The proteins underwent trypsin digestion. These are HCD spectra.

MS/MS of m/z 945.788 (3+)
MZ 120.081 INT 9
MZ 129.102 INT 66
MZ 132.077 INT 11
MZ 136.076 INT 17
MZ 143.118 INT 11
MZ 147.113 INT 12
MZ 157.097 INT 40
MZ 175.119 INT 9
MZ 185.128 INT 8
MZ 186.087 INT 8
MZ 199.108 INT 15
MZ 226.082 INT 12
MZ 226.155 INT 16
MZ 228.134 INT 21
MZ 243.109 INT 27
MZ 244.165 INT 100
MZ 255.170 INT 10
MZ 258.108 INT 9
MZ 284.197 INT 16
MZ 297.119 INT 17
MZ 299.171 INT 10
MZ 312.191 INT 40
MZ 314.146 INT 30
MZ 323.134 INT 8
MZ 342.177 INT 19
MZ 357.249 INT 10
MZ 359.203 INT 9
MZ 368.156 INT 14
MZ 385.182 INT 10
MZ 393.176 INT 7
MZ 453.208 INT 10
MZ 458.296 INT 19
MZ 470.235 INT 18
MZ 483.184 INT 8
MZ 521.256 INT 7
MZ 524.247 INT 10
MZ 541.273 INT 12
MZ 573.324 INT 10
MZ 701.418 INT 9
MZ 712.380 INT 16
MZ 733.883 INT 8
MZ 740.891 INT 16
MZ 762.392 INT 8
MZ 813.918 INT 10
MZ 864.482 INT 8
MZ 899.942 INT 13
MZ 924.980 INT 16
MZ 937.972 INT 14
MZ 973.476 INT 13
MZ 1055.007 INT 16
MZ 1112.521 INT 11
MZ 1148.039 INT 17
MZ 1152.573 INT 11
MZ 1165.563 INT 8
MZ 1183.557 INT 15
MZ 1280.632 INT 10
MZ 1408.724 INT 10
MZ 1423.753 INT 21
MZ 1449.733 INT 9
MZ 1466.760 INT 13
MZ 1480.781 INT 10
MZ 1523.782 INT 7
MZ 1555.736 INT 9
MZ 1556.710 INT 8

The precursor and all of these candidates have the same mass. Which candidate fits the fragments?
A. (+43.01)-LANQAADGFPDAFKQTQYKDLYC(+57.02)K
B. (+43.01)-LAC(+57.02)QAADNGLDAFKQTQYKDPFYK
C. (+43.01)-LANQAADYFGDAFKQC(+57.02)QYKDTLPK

The answer is C, (+43.01)-LANQAADYFGDAFKQC(+57.02)QYKDTLPK. Matched b and y ions by option: 10 for A, 3 for B and 22 for C.

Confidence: secure, 99%
Labelled peaks: Imm-F 120.081; a1 129.102; Imm-Y 136.076; y1 147.113; b1 157.097; int. AN 186.087; y2-H2O 226.155; b2 228.134; int. NQ 243.109; y2 244.165; int. AAD 258.108; int. TLP 312.191; int. ANQ 314.146; b3 342.177; y3 357.249; int. ANQA 385.182; b4-NH3 453.208; y4 458.296; b4 470.235; int. DYFG 483.184; b5-NH3 524.247; b5 541.273; y5 573.324; y6 701.418; y13^2 813.918; y7 864.482; y15^2 899.942; y16^2 973.476; y17^2 1055.007; y18^2 1112.521; y19^2 1148.039; y9 1152.573; y20^2 1183.557; y10 1280.632; y11 1408.724